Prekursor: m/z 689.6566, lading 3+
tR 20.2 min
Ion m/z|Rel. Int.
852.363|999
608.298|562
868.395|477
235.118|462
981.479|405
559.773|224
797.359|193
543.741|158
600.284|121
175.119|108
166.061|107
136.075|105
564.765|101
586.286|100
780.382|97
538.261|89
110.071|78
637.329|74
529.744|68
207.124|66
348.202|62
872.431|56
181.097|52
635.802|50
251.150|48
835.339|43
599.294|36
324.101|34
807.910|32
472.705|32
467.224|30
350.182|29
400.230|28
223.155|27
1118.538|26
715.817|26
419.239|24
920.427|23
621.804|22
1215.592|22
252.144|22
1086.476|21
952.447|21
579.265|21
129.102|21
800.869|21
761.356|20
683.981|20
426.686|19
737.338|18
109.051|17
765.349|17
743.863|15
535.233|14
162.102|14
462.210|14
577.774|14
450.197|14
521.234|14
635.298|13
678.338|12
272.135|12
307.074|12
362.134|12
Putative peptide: YC(cam)EKRDPHLAC(cam)VAYER
P(correct): 0.99
Other possibilities: -
Modified residues: carbamidomethylation on C2 and carbamidomethylation on C11
Mass error: +0.8 ppm
Share of listed intensity explained: 86%
Bond coverage: 14 of 15
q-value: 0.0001
Precursor neutral mass: 2065.948 Da
Annotation: immonium H at 110.071; immonium Y at 136.075; y1 at 175.119; PH-CO internal at 207.124; HL-CO internal at 223.155; PH internal at 235.118; HL internal at 251.150; RD internal at 272.135; b2 at 324.101; PHL internal at 348.202; KRD internal at 400.230; PHLA internal at 419.239; b6²⁺ at 426.686; y3-NH3 at 450.197; y3 at 467.224; y4-NH3 at 521.234; b8-NH3²⁺ at 535.233; y4 at 538.261; b8²⁺ at 543.741; y9²⁺ at 559.773; y10-H2O²⁺ at 599.294; b9²⁺ at 600.284; y10²⁺ at 608.298; y15³⁺ at 635.298; b10²⁺ at 635.802; y5 at 637.329; PHLAC(cam)V internal at 678.338; parent-NH3³⁺ at 683.981; b11²⁺ at 715.817; b5 at 737.338; y12²⁺ at 743.863; b12²⁺ at 765.349; y6 at 797.359; b13²⁺ at 800.869; y13²⁺ at 807.910; b6-NH3 at 835.339; b6 at 852.363; y7 at 868.395; y14²⁺ at 872.431; y15²⁺ at 952.447; y8 at 981.479; b8 at 1086.476; y9 at 1118.538; y10 at 1215.592

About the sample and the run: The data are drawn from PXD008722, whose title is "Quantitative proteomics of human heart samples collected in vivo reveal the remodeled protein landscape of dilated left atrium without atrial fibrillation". Source organism: Homo sapiens. Conditions of this sample: material: right atrium biopsy; clinical group: mitral valve regurgitation; fraction: 3. The protease here was trypsin. Peptides were fragmented with HCD and the spectra were recorded on Q Exactive.